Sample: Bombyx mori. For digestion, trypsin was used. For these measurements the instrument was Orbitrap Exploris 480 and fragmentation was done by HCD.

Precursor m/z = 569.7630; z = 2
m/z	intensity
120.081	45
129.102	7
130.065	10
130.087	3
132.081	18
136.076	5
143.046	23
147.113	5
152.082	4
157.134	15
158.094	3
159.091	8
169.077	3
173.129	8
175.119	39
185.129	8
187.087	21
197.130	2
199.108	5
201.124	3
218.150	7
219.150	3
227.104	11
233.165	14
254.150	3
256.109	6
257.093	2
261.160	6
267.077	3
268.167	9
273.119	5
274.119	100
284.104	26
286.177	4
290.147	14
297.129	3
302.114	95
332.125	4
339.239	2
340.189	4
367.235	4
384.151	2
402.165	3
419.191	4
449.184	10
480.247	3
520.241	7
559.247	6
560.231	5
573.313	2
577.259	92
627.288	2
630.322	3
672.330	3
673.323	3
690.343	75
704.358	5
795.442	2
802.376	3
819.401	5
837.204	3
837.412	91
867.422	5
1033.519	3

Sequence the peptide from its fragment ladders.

A precursor at m/z 569.7630 with charge 2+ means a neutral mass of 1137.511 Da.

In the y series, reading runs from the C-terminus and begins at water plus a proton (19.018):
y1 175.119: +156.101 = R
y2 290.147: +115.028 = D
y3 419.191: +129.044 = E
y4 520.241: +101.050 = T
y5 577.259: +57.018 = G
y6 690.343: +113.084 = L/I
y7 837.412: +147.069 = F
From the final y ion to the whole peptide (MH+): 301.11 = a gap that may be D + W (this step gives no order)

b series read N-terminus first; origin at a proton (1.007):
b2 302.114: +301.107 = a gap that may be D + W (this step gives no order)
b3 449.184: +147.070 = F

These steps get as far as [301.107]FLGTEDR, leaving the gaps open. L stands for leucine or isoleucine, which have the same mass.

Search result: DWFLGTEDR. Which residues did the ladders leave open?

301.107 Da is DW, whose residues add up to 301.106.
Peptide mass: 1137.509 Da (calculated).

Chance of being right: 0.99
Peak assignments:
  120.081 immonium F
  158.094 y1-NH3
  159.091 immonium W
  175.119 y1
  233.165 int(FL-CO)
  261.160 int(FL)
  273.119 y2-NH3
  274.119 a2
  284.104 b2-H2O
  290.147 y2
  302.114 b2
  402.165 y3-NH3
  419.191 y3
  449.184 b3
  520.241 y4
  559.247 y5-H2O
  560.231 y5-NH3
  577.259 y5
  672.330 y6-H2O
  673.323 y6-NH3
  690.343 y6
  819.401 y7-H2O
  837.412 y7